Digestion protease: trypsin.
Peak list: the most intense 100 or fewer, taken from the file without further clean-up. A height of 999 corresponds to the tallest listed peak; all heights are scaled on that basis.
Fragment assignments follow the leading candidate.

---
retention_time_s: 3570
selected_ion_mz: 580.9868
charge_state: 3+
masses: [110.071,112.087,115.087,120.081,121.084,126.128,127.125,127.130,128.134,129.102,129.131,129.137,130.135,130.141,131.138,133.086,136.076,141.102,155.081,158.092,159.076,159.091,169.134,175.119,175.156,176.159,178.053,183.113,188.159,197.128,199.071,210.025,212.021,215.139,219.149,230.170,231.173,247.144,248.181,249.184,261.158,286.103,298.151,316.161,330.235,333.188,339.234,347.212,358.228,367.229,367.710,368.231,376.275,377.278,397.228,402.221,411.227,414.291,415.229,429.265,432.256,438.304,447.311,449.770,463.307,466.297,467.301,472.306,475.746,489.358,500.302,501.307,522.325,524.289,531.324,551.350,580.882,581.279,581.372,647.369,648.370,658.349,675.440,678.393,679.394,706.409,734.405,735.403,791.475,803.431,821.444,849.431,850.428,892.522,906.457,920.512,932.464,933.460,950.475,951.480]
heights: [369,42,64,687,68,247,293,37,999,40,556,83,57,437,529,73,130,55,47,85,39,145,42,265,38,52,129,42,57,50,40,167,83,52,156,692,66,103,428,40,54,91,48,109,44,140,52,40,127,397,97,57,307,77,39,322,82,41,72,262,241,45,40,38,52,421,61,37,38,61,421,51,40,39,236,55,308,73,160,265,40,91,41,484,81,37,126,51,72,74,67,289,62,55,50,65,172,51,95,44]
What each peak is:
175.119 → y1
333.188 → y3
432.256 → y4
531.324 → y5
678.393 → y6
791.475 → y7
892.522 → y8
358.228 → b1
429.265 → b2
500.302 → b3
647.369 → b4
734.405 → b5
849.431 → b6
950.475 → b7
158.092 → y1-NH3
316.161 → y3-NH3
415.229 → y4-NH3
932.464 → b7-H2O
330.235 → a1
472.306 → a3
706.409 → a5
112.087 → immonium R-NH3
120.081 → immonium F
230.170 → tag ion
126.128 → reporter ion
127.125 → reporter ion
127.130 → reporter ion
128.134 → reporter ion
129.131 → reporter ion
129.137 → reporter ion
130.135 → reporter ion
130.141 → reporter ion
131.138 → reporter ion
121.084 → immonium F M+1
231.173 → tag ion M+1
501.307 → b3 M+1
648.370 → b4 M+1
679.394 → y6 M+1
735.403 → b5 M+1
850.428 → b6 M+1
933.460 → b7-H2O M+1
951.480 → b7 M+1
Suggested sequence: (tmt)-QAAFSDTIFVVGTR, 0.99
Modified residues: a TMT 6/10/11-plex tag on the N-terminus | Chemical formula: C76[13C]4H126N19[15N]O23 | Calculated monoisotopic mass: 1739.9409 Da | Matched intensity: 60% | Bonds covered: 12 of 13 | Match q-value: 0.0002 | Precursor neutral mass: 1739.939 Da | Order not fixed by the main ion series: G12-T13